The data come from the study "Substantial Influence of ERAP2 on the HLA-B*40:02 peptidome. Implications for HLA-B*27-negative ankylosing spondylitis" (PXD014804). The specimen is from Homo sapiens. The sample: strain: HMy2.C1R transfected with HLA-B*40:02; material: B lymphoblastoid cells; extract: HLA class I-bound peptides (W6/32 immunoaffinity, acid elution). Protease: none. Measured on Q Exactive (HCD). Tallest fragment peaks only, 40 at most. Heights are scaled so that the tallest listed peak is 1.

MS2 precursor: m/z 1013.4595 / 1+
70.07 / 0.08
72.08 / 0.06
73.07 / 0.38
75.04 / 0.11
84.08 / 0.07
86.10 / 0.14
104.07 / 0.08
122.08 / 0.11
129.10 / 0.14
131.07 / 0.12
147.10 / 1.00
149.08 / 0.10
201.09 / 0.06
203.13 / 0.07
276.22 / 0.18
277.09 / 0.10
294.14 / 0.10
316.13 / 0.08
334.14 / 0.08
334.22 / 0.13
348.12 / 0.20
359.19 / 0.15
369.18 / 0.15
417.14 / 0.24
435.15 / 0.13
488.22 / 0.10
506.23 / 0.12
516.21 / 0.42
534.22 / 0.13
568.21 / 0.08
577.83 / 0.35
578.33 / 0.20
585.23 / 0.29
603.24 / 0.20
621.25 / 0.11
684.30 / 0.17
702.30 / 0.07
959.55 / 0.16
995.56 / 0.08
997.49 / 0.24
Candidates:
* AEM[Oxidation]SVSVQF: 0.99
Mods: oxidation on M3
Formula: C43H68N10O16S
Precursor mass error: -1.3 ppm
Backbone bonds with an ion: 6 of 8
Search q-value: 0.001
Species: Homo sapiens
Neutral mass: 1012.452 Da
Stretches of unproven order: A1-E2, Q8-F9
Peak annotations: 516.21 b5-18, 417.14 b4-18, 348.12 b3, 603.24 b6-18, 534.22 b5, 435.15 b4, 506.23 a5, 621.25 b6, 294.14 y2, 316.13 int(M[Oxidation]SV-18), 334.14 int(M[Oxidation]SV), 72.08 V immonium, 201.09 b2